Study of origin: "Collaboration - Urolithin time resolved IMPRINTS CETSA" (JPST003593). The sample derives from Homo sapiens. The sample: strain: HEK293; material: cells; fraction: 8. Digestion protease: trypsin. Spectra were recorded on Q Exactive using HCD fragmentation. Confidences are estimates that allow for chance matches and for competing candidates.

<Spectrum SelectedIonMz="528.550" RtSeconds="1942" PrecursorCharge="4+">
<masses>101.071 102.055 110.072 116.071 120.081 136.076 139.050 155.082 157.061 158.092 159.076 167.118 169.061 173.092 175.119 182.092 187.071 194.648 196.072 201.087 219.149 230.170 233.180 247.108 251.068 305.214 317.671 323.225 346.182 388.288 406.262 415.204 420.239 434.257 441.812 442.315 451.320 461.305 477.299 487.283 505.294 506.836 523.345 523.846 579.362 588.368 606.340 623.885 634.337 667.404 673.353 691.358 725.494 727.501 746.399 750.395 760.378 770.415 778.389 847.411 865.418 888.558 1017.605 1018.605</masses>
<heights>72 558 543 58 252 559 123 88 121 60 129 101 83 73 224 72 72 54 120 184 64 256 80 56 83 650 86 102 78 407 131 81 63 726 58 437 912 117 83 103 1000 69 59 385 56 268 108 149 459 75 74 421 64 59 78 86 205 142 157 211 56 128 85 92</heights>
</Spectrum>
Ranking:
* [TMTpro]-EAEGSSAEYK[TMTpro]K[TMTpro]: 99%
Chemical formula: C74[13C]21H154N16[15N]6O30
Monoisotopic mass: 2110.1728 Da
Intensity explained: 67%
Bonds covered: 10 of 10
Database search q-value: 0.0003
Protein match: Nuclear autoantigenic sperm protein (NASP, P49321)
Protein positions: 627-637
Order not fixed by the main ion series: none
Fragment ions:
102.055 → immonium E
136.076 → immonium Y
159.076 → int. SA
169.061 → int. EG-H2O
173.092 → int. AE-CO
187.071 → int. EG
201.087 → int. AE
305.214 → intact tag
406.262 → a1
420.239 → y10 4+
434.257 → b1
442.315 → y2 2+
451.320 → y1
477.299 → a2
487.283 → b2-H2O
505.294 → b2
523.846 → y3 2+
579.362 → y4-H2O 2+
588.368 → y4 2+
606.340 → a3
623.885 → y5 2+
634.337 → b3
667.404 → y6 2+
673.353 → b4-H2O
691.358 → b4
750.395 → a5
760.378 → b5-H2O
778.389 → b5
847.411 → b6-H2O
865.418 → b6